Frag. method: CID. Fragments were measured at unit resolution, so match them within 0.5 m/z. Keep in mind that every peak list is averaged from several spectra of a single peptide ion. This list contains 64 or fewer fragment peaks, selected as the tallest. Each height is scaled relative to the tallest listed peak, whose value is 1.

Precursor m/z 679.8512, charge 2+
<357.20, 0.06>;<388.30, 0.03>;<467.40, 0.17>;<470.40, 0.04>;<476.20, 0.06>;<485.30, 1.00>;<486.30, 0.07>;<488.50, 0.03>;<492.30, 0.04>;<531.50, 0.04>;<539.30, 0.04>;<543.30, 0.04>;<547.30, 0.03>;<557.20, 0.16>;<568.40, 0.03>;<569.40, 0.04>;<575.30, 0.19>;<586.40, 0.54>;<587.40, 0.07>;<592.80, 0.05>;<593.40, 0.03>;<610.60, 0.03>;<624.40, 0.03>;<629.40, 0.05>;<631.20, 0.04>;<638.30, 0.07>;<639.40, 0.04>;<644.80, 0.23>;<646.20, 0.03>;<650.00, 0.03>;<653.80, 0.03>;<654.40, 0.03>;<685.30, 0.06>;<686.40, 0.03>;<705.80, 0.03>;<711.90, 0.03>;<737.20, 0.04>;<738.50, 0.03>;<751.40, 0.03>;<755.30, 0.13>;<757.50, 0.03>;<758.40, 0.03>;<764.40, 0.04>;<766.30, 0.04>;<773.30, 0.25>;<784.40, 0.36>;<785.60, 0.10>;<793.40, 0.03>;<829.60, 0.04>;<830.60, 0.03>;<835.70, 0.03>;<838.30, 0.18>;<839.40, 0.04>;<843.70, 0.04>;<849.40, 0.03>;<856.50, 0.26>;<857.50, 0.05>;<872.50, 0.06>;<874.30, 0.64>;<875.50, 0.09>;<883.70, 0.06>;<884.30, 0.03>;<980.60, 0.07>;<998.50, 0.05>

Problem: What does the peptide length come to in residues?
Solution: Number of residues: 13.

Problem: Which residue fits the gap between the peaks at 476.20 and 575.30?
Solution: For a gap of 99.10, the match is valine (V), with residue mass 99.07.

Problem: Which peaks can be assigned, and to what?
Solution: 388.30 y4, 485.30 y5 +P, 586.40 y6 +T, 784.40 y8 +VV, 998.50 y10 +DV, 476.20 b4, 575.30 b5 +V, 773.30 b7 +VV, 874.30 b8 +T, 467.40 y5-H2O, 568.40 y6-H2O, 980.60 y10-H2O, 557.20 b5-H2O, 755.30 b7-H2O, 856.50 b8-H2O, 547.30 a5, 486.30 y5 M+1, 587.40 y6 M+1, 785.60 y8 M+1, 857.50 b8-H2O M+1

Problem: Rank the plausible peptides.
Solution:
#1 SSWDVVVTPPGSK	very strong, 99%

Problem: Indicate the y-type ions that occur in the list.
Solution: y4, y5, y6, y8 and y10.

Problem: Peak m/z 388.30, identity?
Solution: m/z 388.30 is labelled y4, which refers to the last 4 residues (PGSK), charge 1+.

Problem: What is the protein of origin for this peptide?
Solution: Pentafunctional AROM polypeptide (aro1, Q9P7R0), residues 403 to 415.

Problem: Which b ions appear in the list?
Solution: b4, b5, b7 and b8.